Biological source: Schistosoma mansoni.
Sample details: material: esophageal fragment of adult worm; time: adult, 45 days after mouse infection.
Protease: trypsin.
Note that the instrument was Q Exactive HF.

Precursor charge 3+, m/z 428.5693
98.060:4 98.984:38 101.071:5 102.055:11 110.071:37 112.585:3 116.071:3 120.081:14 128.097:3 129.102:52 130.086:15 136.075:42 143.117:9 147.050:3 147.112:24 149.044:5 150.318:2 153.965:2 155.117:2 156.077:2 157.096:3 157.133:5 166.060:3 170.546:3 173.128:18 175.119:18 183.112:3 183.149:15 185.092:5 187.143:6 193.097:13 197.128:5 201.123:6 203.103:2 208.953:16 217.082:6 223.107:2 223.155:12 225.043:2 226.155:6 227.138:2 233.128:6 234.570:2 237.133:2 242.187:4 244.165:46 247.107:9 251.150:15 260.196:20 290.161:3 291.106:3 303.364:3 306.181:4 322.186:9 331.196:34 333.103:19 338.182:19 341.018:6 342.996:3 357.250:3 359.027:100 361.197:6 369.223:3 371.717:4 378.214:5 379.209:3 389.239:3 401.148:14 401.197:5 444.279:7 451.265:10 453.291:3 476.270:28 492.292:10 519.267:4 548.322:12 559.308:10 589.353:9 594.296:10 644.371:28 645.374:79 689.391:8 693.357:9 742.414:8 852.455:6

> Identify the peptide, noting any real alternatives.
AIHGSAGTISELK (prob. 0.99)

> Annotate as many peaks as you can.
129.102	y1-H2O+
110.071	imm. H
476.270	y4+
147.112	y1+
260.196	y2+
130.086	y1-NH3+
102.055	imm. E
594.296	b7+
589.353	y5+
322.186	b3+
361.197	b4-H2O+
157.133	a2+
242.187	y2-H2O+
519.267	b6-H2O+
389.239	y3+
379.209	b4+
Likely interfering peptide: TVHLTSSDISPK, 3+, precursor 428.90. Ions: b2+ 201.123, y2+ 244.165, y3+ 331.196, b3+ 338.182, y4+ 444.279, b4+ 451.265, y5+ 559.308